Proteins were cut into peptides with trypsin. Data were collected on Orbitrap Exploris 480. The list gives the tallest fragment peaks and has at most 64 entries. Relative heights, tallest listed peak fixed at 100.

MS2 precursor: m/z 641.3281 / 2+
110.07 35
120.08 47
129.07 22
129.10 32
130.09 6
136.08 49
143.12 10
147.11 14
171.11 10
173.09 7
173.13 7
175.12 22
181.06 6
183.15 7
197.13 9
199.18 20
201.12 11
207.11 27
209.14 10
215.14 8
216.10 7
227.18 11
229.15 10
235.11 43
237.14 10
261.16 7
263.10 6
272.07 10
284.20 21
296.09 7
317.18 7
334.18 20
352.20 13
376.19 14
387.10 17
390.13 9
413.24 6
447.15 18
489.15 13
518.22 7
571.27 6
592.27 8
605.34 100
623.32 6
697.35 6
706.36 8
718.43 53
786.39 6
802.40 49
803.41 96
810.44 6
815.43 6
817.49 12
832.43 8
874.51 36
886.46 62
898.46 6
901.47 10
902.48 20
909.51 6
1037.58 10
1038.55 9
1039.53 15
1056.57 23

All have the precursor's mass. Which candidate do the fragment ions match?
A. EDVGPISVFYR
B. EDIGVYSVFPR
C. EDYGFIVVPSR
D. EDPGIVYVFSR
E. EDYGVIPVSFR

EDYGVIPVSFR (E). A count of matched b and y ions gives 2 for A, 3 for B, 4 for C, 2 for D and 6 for E.

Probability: 99%
Fragment assignments:
120.08 imm F
136.08 imm Y
175.12 y1+
334.18 int. VSF
390.13 b3-H2O+
447.15 b4-H2O+
605.34 y5+
718.43 y6+
817.49 y7+
874.51 y8+
1037.58 y9+